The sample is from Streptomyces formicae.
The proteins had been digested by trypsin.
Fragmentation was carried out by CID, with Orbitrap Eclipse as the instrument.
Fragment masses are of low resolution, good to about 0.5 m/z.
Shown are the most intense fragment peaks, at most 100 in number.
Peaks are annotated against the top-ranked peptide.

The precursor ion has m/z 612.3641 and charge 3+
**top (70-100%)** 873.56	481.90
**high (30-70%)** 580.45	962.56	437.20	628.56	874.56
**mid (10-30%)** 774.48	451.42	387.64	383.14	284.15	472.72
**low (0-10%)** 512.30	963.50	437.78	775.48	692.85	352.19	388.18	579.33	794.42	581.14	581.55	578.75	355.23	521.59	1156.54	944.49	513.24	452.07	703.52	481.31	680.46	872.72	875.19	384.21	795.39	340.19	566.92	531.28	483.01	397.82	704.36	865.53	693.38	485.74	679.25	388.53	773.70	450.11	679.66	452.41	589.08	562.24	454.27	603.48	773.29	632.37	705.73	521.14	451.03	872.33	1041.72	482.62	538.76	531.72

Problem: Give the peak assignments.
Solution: 451.42 is y1 +K(+304.21), 580.45 is y2 +E, 340.19 is y3²⁺ +V, 794.42 is y4 +D, 397.82 is y4²⁺, 865.53 is y5 +A, 962.56 is y6 +P, 481.90 is y6²⁺, 531.28 is y7²⁺ +V, 566.92 is y8²⁺ +A, 703.52 is b4, 774.48 is b5 +A, 387.64 is b5²⁺, 873.56 is b6 +V, 437.20 is b6²⁺, 1156.54 is b9 +PAD, 578.75 is b9²⁺, 628.56 is b10²⁺ +V, 692.85 is b11²⁺ +E, 472.72 is y6-H2O²⁺, 512.30 is b8-H2O²⁺, 775.48 is b5 iso1, 795.39 is y4 iso1, 874.56 is b6 iso1, 963.50 is y6 iso1

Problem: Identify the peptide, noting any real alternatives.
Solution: (+304.21)-VDLAAVPADVEK(+304.21)
Reliability: 0.99

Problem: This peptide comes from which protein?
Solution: Tellurium resistance protein TerD (KY5_2444c, A0A291Q782), residues 93 to 104.

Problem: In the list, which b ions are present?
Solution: b4, b5, b6, b9, b10 and b11.

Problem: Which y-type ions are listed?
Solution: y1, y2, y3, y4, y5, y6, y7 and y8.

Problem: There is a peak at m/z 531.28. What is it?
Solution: m/z: 531.28 | Ion: y7²⁺ | Description: the last 7 residues (VPADVEK), charge 2+